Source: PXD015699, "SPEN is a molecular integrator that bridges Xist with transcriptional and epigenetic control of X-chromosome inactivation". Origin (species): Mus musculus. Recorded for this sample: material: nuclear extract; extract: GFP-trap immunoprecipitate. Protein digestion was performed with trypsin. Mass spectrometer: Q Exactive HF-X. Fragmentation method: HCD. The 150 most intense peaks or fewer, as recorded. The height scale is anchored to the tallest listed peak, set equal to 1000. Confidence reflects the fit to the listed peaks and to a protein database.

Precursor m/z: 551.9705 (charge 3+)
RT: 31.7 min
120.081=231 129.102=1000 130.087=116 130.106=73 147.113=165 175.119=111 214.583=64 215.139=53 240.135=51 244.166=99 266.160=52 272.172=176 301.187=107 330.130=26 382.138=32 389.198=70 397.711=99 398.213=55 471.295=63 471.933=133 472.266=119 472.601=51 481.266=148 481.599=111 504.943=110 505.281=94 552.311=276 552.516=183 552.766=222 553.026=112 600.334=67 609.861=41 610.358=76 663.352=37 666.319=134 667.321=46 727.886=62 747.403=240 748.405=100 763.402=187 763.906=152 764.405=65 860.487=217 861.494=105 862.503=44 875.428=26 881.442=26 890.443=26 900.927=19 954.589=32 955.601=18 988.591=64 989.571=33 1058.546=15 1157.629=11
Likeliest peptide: KAEEAHKIFEGLGPK 99%
Formula: C75H120N20O22
Theoretical neutral mass: 1652.8886 Da
Precursor error: +0.6 ppm
Bond coverage: 10 of 14
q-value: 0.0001
Source protein: Nuclear receptor corepressor 1 (Ncor1, Q60974)
Location: 246-260
Protein's organism: Mus musculus
Neutral mass: 1652.890 Da
What each peak is:
imm(F): 120.08
y1-H2O: 129.10
y1-NH3: 130.09
y1-H2O 13C: 130.11
y1: 147.11
y2: 244.17
internal-HK: 266.16
y3: 301.19
internal-AEE: 330.13
b7-NH3 2+: 389.20
b7 2+: 397.71
b7 2+ 13C: 398.21
y5: 471.30
y6: 600.33
b6: 666.32
b6 13C: 667.32
y13 2+: 727.89
y7: 747.40
y7 13C: 748.41
y14 2+: 763.40
y14 2+ 13C: 763.91
y14 2+ 13C2: 764.41
y8: 860.49
y8 13C: 861.49
y8 13C2: 862.50